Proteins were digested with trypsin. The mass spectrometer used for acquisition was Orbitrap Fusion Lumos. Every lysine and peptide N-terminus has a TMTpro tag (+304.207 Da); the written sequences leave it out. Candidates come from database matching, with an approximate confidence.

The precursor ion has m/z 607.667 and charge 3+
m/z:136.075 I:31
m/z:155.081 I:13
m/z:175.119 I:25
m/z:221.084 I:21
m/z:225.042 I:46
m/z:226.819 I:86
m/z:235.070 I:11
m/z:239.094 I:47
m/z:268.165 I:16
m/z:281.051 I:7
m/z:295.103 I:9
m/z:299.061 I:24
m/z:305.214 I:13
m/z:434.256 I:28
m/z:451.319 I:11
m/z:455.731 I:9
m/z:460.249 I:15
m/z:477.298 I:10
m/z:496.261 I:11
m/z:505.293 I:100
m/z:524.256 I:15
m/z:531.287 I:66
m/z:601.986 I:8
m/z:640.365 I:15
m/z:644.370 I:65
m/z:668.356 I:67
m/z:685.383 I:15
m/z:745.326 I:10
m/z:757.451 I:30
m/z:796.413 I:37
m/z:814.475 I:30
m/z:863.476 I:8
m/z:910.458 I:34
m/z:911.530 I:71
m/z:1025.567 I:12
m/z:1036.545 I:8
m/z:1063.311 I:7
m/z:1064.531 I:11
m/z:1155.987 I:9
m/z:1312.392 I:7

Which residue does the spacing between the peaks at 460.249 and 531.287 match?
Between the peaks lies a gap of 71.038, matching alanine (A), for which the residue mass is 71.037.

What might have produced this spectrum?
EAYQNPGILAAVDR
Reliability: very strong

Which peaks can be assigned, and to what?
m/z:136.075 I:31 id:immonium Y
m/z:155.081 I:13 id:int PG
m/z:175.119 I:25 id:y1
m/z:221.084 I:21 id:unknown
m/z:225.042 I:46 id:unknown
m/z:226.819 I:86 id:unknown
m/z:235.070 I:11 id:unknown
m/z:239.094 I:47 id:unknown
m/z:268.165 I:16 id:int PGI
m/z:281.051 I:7 id:unknown
m/z:295.103 I:9 id:unknown
m/z:299.061 I:24 id:unknown
m/z:305.214 I:13 id:whole tag
m/z:434.256 I:28 id:b1
m/z:451.319 I:11 id:unknown
m/z:455.731 I:9 id:unknown
m/z:460.249 I:15 id:y4
m/z:477.298 I:10 id:a2
m/z:496.261 I:11 id:unknown
m/z:505.293 I:100 id:b2
m/z:524.256 I:15 id:unknown
m/z:531.287 I:66 id:y5
m/z:601.986 I:8 id:parent-NH3+++
m/z:640.365 I:15 id:a3
m/z:644.370 I:65 id:y6
m/z:668.356 I:67 id:b3
m/z:685.383 I:15 id:unknown
m/z:745.326 I:10 id:unknown
m/z:757.451 I:30 id:y7
m/z:796.413 I:37 id:b4
m/z:814.475 I:30 id:y8
m/z:863.476 I:8 id:unknown
m/z:910.458 I:34 id:b5
m/z:911.530 I:71 id:y9
m/z:1025.567 I:12 id:y10
m/z:1036.545 I:8 id:unknown
m/z:1063.311 I:7 id:unknown
m/z:1064.531 I:11 id:b7
m/z:1155.987 I:9 id:unknown
m/z:1312.392 I:7 id:unknown

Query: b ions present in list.
b1, b2, b3, b4, b5 and b7.

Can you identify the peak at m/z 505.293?
The identity of the m/z 505.293 peak is b2: the first 2 residues (EA), charge 1+.

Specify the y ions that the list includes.
y1, y4, y5, y6, y7, y8, y9 and y10.

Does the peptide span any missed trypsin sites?
No missed cleavages.